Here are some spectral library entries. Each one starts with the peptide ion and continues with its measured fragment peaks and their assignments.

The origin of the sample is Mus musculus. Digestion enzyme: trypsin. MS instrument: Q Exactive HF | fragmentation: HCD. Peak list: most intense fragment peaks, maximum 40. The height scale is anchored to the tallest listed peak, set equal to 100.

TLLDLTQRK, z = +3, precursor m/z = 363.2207
m/z=187.144; int=100; annotation=a2 / m/z=760.430; int=38; annotation=y6 / m/z=532.320; int=35; annotation=y4 / m/z=437.261; int=28; annotation=y7^2 / m/z=645.403; int=26; annotation=y5
m/z=201.123; int=20; annotation=int LD-28 / m/z=380.720; int=20; annotation=y6^2 / m/z=323.206; int=17; annotation=y5^2 / m/z=229.118; int=16; annotation=int LD / m/z=120.081; int=14
m/z=215.139; int=13; annotation=b2 / m/z=147.113; int=13; annotation=y1 / m/z=101.071; int=13; annotation=Q immonium / m/z=199.180; int=13 / m/z=217.403; int=13
m/z=431.272; int=10; annotation=y3 / m/z=129.102; int=10; annotation=y1-18 / m/z=143.118; int=7 / m/z=130.086; int=7; annotation=y1-17 / m/z=183.113; int=6
m/z=110.072; int=6 / m/z=404.224; int=6 / m/z=244.165; int=6 / m/z=169.133; int=6 / m/z=632.335; int=6
m/z=517.310; int=5 / m/z=385.218; int=5 / m/z=342.202; int=5; annotation=int LLD / m/z=743.405; int=5; annotation=y6-17 / m/z=547.304; int=5
m/z=251.046; int=5 / m/z=493.803; int=4; annotation=y8^2 / m/z=546.305; int=4 / m/z=287.150; int=4 / m/z=136.076; int=4
m/z=266.663; int=4; annotation=y4^2 / m/z=142.123; int=4 / m/z=304.176; int=4 / m/z=742.420; int=4; annotation=y6-18 / m/z=301.321; int=4
Posterior probability: 0.99